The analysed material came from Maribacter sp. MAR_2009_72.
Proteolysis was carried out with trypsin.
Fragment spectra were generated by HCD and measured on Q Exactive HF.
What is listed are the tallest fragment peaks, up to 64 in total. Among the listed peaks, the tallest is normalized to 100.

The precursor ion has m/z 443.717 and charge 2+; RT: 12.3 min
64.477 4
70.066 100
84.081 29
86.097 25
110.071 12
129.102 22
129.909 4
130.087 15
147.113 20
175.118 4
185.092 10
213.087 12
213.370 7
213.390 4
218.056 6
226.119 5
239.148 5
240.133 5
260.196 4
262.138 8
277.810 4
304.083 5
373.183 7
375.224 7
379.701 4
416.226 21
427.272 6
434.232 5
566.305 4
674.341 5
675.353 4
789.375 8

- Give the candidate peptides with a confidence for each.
  PDNANLDK
Match confidence: 99%

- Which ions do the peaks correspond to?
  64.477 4 unassigned
70.066 100 immonium P
84.081 29 immonium K-NH3
86.097 25 immonium L/I
110.071 12 unassigned
129.102 22 y1-H2O
129.909 4 unassigned
130.087 15 y1-NH3
147.113 20 y1
175.118 4 unassigned
185.092 10 a2
213.087 12 b2
213.370 7 unassigned
213.390 4 unassigned
218.056 6 unassigned
226.119 5 unassigned
239.148 5 unassigned
240.133 5 unassigned
260.196 4 unassigned
262.138 8 y2
277.810 4 unassigned
304.083 5 unassigned
373.183 7 unassigned
375.224 7 y3
379.701 4 unassigned
416.226 21 unassigned
427.272 6 unassigned
434.232 5 unassigned
566.305 4 unassigned
674.341 5 y6
675.353 4 unassigned
789.375 8 y7

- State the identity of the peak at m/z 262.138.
  Identity of m/z 262.138: y2 - the last 2 residues (DK), charge 1+.